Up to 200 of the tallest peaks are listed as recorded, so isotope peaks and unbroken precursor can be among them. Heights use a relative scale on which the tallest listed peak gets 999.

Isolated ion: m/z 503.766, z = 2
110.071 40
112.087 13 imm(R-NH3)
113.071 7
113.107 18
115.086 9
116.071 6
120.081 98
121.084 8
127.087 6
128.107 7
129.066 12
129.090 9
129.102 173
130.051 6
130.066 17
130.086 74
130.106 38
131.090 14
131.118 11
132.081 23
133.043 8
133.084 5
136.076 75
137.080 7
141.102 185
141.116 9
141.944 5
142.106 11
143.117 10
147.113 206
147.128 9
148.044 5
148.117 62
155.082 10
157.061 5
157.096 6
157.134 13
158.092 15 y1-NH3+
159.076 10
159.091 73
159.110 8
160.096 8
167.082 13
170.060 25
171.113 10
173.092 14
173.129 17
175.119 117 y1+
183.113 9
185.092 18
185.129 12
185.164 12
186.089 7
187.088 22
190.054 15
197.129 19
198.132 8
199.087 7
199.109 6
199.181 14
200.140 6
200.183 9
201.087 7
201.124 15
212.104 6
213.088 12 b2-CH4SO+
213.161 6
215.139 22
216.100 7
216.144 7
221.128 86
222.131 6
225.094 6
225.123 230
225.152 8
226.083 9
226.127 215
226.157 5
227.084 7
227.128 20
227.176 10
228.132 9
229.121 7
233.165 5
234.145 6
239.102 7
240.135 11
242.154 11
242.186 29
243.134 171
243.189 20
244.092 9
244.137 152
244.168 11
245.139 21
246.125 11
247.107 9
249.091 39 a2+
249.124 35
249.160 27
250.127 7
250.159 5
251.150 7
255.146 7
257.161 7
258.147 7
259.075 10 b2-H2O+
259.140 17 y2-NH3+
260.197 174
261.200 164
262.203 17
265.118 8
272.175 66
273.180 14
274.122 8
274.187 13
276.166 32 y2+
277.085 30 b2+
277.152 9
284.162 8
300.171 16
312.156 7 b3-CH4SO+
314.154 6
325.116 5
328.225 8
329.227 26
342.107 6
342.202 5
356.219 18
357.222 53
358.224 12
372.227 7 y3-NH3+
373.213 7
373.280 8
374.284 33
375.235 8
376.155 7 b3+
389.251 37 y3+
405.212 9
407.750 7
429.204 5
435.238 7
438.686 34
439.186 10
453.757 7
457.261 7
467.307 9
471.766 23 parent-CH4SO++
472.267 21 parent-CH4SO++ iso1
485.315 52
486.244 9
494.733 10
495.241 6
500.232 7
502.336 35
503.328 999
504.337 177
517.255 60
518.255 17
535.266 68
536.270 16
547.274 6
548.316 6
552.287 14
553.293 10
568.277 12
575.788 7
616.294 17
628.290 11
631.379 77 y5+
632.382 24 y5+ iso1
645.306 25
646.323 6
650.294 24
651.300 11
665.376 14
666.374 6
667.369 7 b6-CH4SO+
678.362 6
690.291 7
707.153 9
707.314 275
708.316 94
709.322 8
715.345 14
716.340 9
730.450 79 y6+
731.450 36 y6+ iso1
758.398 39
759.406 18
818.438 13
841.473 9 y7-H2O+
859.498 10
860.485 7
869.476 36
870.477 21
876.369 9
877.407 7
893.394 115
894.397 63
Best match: M(+15.99)EVELITR (probable)
PTMs: oxidation on M1 | Chemical formula: C42H75N11O15S | Theoretical neutral mass: 1005.5165 Da | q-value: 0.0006 | Protein: Negative elongation factor B (NELFB, Q8WX92) | Organism: Homo sapiens | Precursor neutral mass: 1005.517 Da | Order taken from the database: M1-E2, E4-L5

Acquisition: Organism: Homo sapiens. Experimental condition: material: integrin adhesion complexes from keratinocytes; time: 72 h culture; extract: DTBP-crosslinked integrin adhesion complex isolation, in-gel trypsin digestion. The proteins had been digested by trypsin. Mass spectrometer used: Q Exactive HF.